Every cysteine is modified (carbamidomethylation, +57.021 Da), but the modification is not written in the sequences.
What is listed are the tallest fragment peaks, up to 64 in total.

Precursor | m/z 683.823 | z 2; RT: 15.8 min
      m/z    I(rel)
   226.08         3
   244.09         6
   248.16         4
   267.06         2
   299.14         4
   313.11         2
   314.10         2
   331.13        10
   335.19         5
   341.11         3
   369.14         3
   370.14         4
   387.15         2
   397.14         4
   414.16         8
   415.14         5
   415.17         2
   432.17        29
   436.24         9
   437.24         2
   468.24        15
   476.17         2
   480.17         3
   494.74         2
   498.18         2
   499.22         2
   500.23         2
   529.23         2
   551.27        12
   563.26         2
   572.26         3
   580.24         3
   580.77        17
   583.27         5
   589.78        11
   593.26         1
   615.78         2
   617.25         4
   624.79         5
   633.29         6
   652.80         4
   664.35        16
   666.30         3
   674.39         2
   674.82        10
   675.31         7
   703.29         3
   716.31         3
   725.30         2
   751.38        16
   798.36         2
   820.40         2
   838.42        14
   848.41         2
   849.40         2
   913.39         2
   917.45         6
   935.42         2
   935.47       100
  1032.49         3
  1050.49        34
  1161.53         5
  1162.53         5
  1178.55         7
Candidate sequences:
1) TSQDPSSLDTSTK - near certain
Modified residues: none
Chemical formula: C54H91N15O26
Monoisotopic mass: 1365.6260 Da
Matched intensity: 84%
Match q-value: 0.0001
Neutral mass: 1365.631 Da
Order not fixed by the main ion series: T12-K13
Assigned peaks:
244.09,int. QD
248.16,y2
299.14,b3-H2O
313.11,int. SQD-H2O
331.13,int. SQD
335.19,y3
387.15,int. DPSS
414.16,b4-H2O
415.14,b4-NH3
432.17,b4
436.24,y4
468.24,y9++
500.23,int. PSSLD
529.23,b5
551.27,y5
580.77,y11-H2O++
589.78,y11++
624.79,y12-NH3++
633.29,y12++
664.35,y6
674.82,precursor-H2O++
675.31,precursor-NH3++
703.29,b7
751.38,y7
798.36,b8-H2O
820.40,y8-H2O
838.42,y8
913.39,b9-H2O
917.45,y9-H2O
935.47,y9
1032.49,y10-H2O
1050.49,y10
1161.53,y11-NH3
1162.53,y11-NH3 iso1
1178.55,y11

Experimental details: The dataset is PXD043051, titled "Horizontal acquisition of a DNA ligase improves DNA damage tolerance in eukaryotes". Taxonomy: Adineta vaga. Sample conditions: material: whole animal soluble protein extract. Cleavage enzyme: trypsin. Instrument of acquisition: timsTOF Pro.